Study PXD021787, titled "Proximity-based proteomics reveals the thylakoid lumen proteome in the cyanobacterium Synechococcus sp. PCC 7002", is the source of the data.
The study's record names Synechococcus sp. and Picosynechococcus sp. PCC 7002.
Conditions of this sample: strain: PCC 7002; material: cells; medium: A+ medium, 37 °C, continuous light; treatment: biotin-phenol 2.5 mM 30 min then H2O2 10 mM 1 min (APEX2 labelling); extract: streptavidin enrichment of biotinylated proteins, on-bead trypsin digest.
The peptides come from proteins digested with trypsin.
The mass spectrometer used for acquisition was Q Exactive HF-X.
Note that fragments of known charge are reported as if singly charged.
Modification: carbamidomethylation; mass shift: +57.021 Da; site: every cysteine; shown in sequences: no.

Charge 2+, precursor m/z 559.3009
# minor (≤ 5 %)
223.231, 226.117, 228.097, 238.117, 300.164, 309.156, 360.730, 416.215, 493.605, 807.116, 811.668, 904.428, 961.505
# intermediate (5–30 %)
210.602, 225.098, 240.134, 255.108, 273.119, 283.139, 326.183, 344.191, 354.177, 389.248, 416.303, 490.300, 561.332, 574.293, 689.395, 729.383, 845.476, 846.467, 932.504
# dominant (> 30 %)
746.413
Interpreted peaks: y(3) +LTR (389.248), y(4) +T (490.300), y(5) +A (561.332), y(6) +Q (689.395), y(7) +G (746.413), y(8) +V (845.476), y(9) +S (932.504), b(4) (273.119), y(7)-NH3 (729.383), b(4)-H2O (255.108), b(5)-H2O (354.177)
Ranking:
* GGASVGQATLTR: 99%
PTMs: none; Precursor error: -1.3 ppm; Explained intensity: 63%; Bond coverage: 7 of 11; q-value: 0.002; Source protein: Cytochrome b6 (petB, P28056); Order taken from the database: G1-A3, L10-R12